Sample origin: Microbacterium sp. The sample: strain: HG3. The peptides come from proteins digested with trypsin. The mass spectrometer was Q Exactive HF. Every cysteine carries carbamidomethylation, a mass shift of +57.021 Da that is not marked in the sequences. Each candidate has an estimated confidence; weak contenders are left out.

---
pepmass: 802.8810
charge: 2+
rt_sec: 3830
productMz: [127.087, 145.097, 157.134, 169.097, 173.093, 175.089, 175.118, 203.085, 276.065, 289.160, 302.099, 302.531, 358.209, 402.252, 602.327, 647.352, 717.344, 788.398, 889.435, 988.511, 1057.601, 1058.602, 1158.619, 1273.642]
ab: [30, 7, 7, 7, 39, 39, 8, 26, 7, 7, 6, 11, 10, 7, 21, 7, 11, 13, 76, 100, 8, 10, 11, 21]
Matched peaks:
- y(1) +R, 175.118
- y(3) +GG, 289.160
- y(4) +L, 402.252
- y(6) +EA, 602.327
- y(7) +D, 717.344
- y(8) +A, 788.398
- y(9) +T, 889.435
- y(10) +V, 988.511
- y(12) +GI, 1158.619
- y(13) +D, 1273.642
- b(2) +AM, 203.085
- a(2), 175.089
- internal TA-CO, 145.097
- internal TA, 173.093
- internal EDG, 302.099
Rank 1: AMEDGIVTADEALGGR
How sure: 0.99
Modifications: none | Molecular formula: C65H109N19O26S | Precursor error: -2.3 ppm | Intensity explained: 80% | Bond coverage: 11 of 15 | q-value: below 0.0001 | Precursor neutral mass: 1603.747 Da